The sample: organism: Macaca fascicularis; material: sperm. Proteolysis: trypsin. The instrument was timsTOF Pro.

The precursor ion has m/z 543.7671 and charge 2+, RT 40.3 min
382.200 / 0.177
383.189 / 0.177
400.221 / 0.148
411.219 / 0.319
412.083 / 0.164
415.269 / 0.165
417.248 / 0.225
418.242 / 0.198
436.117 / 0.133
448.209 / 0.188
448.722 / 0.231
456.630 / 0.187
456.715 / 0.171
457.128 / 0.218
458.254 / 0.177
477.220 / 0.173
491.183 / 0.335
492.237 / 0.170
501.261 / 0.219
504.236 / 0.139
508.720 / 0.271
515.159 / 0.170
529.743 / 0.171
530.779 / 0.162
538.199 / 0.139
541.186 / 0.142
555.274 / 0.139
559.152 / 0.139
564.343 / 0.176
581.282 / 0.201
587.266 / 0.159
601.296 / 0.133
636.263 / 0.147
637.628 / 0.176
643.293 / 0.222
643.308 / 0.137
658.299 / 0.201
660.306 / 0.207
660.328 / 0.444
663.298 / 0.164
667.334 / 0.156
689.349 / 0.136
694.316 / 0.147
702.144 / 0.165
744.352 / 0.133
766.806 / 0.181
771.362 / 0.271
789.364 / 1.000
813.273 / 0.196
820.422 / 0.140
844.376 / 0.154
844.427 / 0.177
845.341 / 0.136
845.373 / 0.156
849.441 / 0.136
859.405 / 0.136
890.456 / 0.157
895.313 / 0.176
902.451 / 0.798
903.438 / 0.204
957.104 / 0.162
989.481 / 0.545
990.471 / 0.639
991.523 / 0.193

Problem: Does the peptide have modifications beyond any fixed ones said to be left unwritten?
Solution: Nope.

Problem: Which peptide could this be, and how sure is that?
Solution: PSLEQDLER
Confidence in the match: almost certain, 99%

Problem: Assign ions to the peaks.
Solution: 789.364 -> y(6) | 902.451 -> y(7) | 989.481 -> y(8) | 660.328 -> y(5) | 771.362 -> y(6)-H2O | 417.248 -> y(3) | 400.221 -> y(3)-NH3 | 555.274 -> b(5) | 643.308 -> y(5)-NH3

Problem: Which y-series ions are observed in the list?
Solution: y3, y5, y6, y7 and y8.

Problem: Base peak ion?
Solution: The peak at m/z 789.364 belongs to y(6), i.e. the last 6 residues (EQDLER), charge 1+.

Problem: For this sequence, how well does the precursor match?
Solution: By calculation the m/z is 543.7749, which means an error of -14.4 ppm.